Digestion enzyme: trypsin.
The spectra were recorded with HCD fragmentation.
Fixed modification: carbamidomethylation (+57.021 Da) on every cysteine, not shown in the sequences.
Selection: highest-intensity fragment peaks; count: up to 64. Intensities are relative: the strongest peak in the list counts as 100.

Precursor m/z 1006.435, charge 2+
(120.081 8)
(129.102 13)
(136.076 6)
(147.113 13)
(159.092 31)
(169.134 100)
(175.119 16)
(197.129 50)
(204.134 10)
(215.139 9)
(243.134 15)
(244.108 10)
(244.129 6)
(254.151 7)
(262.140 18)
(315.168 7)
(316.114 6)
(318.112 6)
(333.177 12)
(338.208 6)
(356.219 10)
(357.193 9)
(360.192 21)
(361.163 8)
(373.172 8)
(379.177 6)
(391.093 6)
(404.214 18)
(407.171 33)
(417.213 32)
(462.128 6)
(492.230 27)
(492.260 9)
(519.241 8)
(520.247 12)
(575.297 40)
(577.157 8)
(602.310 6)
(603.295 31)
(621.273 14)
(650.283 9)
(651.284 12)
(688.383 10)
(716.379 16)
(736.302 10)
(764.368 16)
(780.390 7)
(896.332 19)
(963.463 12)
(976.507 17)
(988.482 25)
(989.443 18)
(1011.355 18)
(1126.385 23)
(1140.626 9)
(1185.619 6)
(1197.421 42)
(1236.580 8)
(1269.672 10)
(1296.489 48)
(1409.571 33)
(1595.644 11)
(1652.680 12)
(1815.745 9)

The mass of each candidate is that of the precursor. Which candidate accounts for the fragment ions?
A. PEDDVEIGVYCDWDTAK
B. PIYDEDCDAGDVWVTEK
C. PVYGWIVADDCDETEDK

C - PVYGWIVADDCDETEDK. How many b and y ions does each candidate match? 1 for A, 1 for B and 19 for C.

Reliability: very strong
Matched peaks: 147.113 = y1; 262.140 = y2; 492.230 = y4; 621.273 = y5; 736.302 = y6; 896.332 = y7; 1011.355 = y8; 1126.385 = y9; 1197.421 = y10; 1296.489 = y11; 1409.571 = y12; 1595.644 = y13; 1652.680 = y14; 1815.745 = y15; 197.129 = b2; 360.192 = b3; 417.213 = b4; 603.295 = b5; 716.379 = b6; 129.102 = y1-H2O; 244.129 = y2-H2O; 373.172 = y3-H2O; 169.134 = a2; 575.297 = a5; 688.383 = a6; 244.108 = GW internal; 357.193 = GWI internal; 391.093 = DDC internal; 407.171 = YGW internal; 462.128 = ADDC internal; 136.076 = imm(Y); 159.092 = imm(W)